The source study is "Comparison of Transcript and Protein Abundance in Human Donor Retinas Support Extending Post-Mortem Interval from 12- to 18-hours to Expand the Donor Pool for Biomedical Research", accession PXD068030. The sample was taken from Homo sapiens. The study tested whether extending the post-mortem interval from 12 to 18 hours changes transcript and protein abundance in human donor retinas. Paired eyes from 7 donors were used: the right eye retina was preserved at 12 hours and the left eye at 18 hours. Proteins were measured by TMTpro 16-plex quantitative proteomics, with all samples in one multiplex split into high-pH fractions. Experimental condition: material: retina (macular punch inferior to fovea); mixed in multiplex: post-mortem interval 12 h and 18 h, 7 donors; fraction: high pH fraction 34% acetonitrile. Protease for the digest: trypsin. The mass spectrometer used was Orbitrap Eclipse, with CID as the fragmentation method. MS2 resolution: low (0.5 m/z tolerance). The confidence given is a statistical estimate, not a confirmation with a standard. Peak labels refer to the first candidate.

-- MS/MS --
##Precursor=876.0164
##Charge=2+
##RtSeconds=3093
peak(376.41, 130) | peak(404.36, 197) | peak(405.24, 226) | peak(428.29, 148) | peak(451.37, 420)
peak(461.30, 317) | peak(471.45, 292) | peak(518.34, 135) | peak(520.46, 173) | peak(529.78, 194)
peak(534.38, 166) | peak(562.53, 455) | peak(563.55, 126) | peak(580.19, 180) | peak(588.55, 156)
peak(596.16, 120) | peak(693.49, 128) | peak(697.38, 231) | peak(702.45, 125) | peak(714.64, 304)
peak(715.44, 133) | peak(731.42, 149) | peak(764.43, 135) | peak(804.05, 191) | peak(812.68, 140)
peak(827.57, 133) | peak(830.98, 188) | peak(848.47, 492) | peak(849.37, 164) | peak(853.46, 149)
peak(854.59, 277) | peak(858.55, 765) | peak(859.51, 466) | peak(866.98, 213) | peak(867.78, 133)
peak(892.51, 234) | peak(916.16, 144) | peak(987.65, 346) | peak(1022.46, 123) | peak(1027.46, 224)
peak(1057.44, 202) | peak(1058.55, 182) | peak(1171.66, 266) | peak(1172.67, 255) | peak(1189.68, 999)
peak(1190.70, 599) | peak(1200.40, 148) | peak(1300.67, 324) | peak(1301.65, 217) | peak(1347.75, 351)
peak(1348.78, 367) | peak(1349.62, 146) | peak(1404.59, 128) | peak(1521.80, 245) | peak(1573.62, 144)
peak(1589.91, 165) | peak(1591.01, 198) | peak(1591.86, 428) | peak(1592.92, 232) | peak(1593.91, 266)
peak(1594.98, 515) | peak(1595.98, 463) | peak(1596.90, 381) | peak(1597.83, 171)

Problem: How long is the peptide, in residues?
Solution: 11 amino acid residues.

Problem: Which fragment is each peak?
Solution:
a1: 376.41
b1: 404.36
y1: 451.37
b2: 461.30
a3: 534.38
b3: 562.53
b3 M+1: 563.55
y3: 693.49
a5: 702.45
y4: 764.43
parent-H2O++: 866.98
y5: 892.51
b7: 987.65
b9: 1171.66
y8: 1189.68
y8 M+1: 1190.70
b10: 1300.67
b10 M+1: 1301.65
y10: 1347.75
y10 M+1: 1348.78

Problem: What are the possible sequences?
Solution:
* [+304.2071]-VGTPAEQALEK[+304.2071], 99%

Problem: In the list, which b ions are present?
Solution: b1, b2, b3, b7, b9 and b10.